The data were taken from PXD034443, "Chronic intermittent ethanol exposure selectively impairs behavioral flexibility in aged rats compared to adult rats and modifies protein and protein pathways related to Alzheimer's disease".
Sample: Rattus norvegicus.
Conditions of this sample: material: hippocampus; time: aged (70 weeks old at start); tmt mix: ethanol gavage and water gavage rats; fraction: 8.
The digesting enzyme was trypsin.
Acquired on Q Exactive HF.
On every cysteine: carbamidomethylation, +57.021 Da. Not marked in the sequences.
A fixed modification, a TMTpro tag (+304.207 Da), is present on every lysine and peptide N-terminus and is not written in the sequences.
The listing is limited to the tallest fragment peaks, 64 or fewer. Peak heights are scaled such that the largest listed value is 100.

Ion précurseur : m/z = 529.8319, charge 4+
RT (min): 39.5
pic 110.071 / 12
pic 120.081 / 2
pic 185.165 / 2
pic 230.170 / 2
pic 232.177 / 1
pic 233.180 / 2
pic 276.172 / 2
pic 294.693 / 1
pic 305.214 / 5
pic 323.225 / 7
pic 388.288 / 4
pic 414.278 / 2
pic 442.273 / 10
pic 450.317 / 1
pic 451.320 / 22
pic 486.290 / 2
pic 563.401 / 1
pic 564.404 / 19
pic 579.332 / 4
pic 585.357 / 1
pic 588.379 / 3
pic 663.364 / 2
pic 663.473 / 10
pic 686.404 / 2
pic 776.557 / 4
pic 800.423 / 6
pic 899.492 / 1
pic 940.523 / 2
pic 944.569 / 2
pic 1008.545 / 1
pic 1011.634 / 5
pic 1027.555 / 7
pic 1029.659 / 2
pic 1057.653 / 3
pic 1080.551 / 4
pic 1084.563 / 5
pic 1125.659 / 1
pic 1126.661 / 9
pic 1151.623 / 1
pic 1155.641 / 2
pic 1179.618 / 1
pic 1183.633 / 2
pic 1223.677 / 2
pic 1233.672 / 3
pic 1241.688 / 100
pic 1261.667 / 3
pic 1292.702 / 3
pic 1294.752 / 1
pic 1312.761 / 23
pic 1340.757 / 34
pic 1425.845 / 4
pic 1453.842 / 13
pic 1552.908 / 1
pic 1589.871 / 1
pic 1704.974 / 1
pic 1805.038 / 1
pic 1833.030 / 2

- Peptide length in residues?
  Peptide length = 10 residues.

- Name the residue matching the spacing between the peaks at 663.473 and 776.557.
  The separation is 113.084, consistent with leucine or isoleucine (L/I) at residue mass 113.084.

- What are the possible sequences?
  #1 HHKDDVLVIK | confident

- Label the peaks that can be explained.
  {"451.320": "y1", "564.404": "y2", "663.473": "y3", "776.557": "y4", "442.273": "b1", "579.332": "b2", "1011.634": "b3", "1126.661": "b4", "1241.688": "b5", "1340.757": "b6", "1453.842": "b7", "1552.908": "b8", "1223.677": "b5-H2O", "414.278": "a1", "1312.761": "a6", "1425.845": "a7", "663.364": "internal KDD", "800.423": "internal HKDD", "110.071": "imm. H", "305.214": "intact tag"}

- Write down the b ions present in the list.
  b1, b2, b3, b4, b5, b6, b7 and b8.